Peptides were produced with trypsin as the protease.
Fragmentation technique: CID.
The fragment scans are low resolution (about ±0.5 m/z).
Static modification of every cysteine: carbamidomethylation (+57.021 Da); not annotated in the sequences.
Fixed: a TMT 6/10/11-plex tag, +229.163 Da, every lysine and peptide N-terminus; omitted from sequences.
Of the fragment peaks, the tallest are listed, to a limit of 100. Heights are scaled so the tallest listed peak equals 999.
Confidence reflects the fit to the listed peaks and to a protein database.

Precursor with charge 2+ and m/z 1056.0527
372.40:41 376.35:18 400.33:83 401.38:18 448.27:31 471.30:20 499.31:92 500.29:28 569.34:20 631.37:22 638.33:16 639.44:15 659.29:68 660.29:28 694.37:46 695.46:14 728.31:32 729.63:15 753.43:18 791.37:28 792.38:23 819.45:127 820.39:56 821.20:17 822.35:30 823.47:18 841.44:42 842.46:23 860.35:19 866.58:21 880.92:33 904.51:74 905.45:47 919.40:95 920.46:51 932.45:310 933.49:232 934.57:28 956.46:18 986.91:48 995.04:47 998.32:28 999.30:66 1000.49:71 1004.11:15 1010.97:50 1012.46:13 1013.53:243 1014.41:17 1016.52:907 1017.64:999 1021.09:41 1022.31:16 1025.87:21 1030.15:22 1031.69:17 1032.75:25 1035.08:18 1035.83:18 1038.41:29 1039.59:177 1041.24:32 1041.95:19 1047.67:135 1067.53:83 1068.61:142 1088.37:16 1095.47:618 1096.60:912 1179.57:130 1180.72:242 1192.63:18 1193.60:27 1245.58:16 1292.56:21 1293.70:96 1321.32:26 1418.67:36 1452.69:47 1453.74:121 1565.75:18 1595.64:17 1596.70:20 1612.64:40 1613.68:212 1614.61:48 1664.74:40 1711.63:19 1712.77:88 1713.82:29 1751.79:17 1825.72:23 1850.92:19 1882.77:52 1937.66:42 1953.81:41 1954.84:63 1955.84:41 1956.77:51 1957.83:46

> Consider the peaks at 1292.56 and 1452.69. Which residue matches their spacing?
The residue matching the gap of 160.13 is cysteine (C) with carbamidomethylation, residue mass 160.03.

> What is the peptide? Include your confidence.
GLVCCLYPPGAFVSVSR
Probability: 0.99
Next best: none

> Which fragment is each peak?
[(400.33, "b2"), (401.38, "b2 isotope"), (448.27, "y4"), (471.30, "a3"), (499.31, "b3"), (500.29, "b3 isotope"), (631.37, "a4"), (659.29, "b4"), (660.29, "b4 isotope"), (694.37, "y6"), (695.46, "y6 isotope"), (791.37, "a5"), (819.45, "b5"), (820.39, "b5 isotope"), (822.35, "y8"), (823.47, "y8 isotope"), (904.51, "a6"), (919.40, "y9"), (920.46, "y9 isotope"), (932.45, "b6"), (933.49, "b6 isotope"), (1016.52, "y10"), (1067.53, "a7"), (1095.47, "b7"), (1179.57, "y11"), (1292.56, "y12"), (1452.69, "y13"), (1612.64, "y14")]

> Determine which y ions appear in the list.
y4, y6, y8, y9, y10, y11, y12, y13 and y14.